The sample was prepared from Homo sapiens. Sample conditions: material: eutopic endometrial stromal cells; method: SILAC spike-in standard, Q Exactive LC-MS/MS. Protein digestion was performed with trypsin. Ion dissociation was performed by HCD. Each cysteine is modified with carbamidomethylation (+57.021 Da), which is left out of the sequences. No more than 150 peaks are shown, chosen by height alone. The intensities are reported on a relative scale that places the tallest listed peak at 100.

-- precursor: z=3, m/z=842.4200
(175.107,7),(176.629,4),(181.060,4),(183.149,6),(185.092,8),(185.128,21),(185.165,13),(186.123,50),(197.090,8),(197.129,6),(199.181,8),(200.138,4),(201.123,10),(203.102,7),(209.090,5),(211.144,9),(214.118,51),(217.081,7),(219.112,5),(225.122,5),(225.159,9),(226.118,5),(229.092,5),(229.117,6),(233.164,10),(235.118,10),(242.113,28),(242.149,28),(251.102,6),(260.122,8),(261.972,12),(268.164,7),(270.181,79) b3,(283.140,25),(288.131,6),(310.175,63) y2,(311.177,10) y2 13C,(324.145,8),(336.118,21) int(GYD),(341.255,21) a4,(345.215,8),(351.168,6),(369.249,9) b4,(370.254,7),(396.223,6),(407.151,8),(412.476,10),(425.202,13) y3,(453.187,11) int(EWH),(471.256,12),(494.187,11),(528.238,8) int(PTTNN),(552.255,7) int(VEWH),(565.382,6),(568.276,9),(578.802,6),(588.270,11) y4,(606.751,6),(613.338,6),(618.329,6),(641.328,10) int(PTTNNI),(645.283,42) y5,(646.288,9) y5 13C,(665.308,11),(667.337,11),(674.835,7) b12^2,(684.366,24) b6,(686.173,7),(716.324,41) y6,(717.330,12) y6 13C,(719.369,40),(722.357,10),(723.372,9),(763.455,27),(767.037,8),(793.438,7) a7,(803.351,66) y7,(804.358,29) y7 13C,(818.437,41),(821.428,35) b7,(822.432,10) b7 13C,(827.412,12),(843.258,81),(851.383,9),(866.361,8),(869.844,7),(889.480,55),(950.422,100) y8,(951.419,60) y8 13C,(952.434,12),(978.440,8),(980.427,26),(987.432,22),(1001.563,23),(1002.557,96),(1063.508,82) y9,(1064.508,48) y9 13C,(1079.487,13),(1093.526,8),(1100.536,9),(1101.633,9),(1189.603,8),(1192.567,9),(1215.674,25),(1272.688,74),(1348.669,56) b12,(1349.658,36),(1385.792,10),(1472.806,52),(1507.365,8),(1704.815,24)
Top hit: VGLVEWHPTTNNILFSAGYDYK isolated at M+1
How sure: probable, 85%
Lower-ranked matches: none close
Mods: none; Matched intensity: 40%; Backbone bonds with an ion: 13 of 21; Protein: Coronin-2B (CORO2B, Q9UQ03); Organism: Homo sapiens; Observed mass: 2524.238 Da (M+1 peak); Order not fixed by the main ion series: V1-L3, E5-W6, P8-N12, Y21-K22